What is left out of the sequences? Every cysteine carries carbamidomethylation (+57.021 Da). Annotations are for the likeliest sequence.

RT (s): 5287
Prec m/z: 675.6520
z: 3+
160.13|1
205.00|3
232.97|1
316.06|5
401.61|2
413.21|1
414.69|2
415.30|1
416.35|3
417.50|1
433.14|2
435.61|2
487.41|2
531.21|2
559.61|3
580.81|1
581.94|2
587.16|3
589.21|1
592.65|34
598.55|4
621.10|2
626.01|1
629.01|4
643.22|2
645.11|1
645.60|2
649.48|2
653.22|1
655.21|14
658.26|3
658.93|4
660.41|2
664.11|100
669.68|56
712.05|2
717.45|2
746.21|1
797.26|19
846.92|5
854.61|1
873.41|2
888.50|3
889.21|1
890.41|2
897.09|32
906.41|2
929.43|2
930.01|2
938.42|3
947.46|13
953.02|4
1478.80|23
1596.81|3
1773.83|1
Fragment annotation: 669.68 -> parent-H2O(3+); 592.65 -> y18-H2O(3+) or y18-NH3(3+); 897.09 -> y18(2+); 1478.80 -> y15; 797.26 -> y16(2+); 655.21 -> y13(2+); 947.46 -> y19(2+) or b9-H2O; 316.06 -> b3-H2O; 598.55 -> y18(3+); 205.00 -> a2; 938.42 -> y19-H2O(2+); 587.16 -> b6-NH3; 401.61 -> y8(2+)
Top candidate: MTTVNGLFTSGDGVGCSGHK (0.99)
Mods: only the fixed ones
Cleavages seen: 5 of 19
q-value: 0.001
Protein: AprA (aprA, A6YCU1)
Observed mass: 2023.934 Da

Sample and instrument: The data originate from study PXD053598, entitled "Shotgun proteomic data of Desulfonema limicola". Taxonomy: Desulfonema limicola str. Jadebusen. Cell pellets lysed in urea/thiourea buffer, reduced, alkylated, trypsin in-solution digest; 1 µg peptides on nanoRSLC trap plus 25 cm C18 column, 240-min gradient, captive spray ESI positive, amaZon speed ETD ion trap, top-20 MS/MS. The digest was prepared with trypsin. MS/MS acquired on Bruker Daltonics amaZon series. MS2 resolution: low (0.5 m/z tolerance).